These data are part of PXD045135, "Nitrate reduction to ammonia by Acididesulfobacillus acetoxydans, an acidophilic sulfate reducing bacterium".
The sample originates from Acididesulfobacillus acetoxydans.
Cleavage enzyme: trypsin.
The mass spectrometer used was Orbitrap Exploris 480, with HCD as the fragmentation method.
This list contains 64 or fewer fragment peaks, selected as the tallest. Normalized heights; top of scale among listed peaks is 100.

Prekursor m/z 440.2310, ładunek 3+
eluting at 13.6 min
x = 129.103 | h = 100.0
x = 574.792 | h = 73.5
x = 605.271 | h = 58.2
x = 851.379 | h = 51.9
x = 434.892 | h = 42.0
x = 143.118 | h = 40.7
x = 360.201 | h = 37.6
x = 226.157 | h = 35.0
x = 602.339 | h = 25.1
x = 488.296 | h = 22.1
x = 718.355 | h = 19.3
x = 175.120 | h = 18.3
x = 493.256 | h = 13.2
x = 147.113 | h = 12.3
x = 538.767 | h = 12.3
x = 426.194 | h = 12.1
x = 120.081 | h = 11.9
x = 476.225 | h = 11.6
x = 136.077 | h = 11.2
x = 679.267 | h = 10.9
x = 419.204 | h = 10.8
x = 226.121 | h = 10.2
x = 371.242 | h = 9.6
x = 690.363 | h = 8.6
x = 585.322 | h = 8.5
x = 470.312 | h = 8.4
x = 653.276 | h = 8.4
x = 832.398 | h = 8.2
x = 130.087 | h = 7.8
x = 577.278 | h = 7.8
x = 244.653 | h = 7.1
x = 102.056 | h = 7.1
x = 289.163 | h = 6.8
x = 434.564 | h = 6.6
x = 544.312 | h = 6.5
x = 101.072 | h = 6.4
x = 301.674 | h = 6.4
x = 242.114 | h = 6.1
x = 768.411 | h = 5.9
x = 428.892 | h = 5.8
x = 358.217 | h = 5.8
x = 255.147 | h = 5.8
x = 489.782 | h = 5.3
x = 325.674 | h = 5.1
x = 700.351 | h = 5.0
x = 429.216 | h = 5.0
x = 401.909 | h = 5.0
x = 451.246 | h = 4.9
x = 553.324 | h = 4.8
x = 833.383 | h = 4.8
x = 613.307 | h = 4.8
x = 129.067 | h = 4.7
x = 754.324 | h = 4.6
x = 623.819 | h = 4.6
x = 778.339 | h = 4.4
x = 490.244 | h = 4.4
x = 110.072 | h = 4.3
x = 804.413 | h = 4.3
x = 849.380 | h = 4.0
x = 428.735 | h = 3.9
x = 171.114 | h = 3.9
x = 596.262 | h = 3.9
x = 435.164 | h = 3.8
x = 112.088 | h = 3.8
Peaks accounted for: 175.120 (y1), 371.242 (y3), 470.312 (y4), 428.735 (y7^2), 493.256 (y8^2), 574.792 (y9^2), 171.114 (b2), 849.380 (b7), 143.118 (a2), 102.056 (E immonium), 112.088 (R-NH3 immonium), 136.077 (Y immonium)
Likeliest peptide: GIYERDDVPVR (confidence 99%)
Modifications: none
Intensity explained: 22%
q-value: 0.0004
Source protein: PUA domain protein (DEACI_1932, A0A8S0W341)
Taxon: Acididesulfobacillus acetoxydans
Observed mass: 1317.671 Da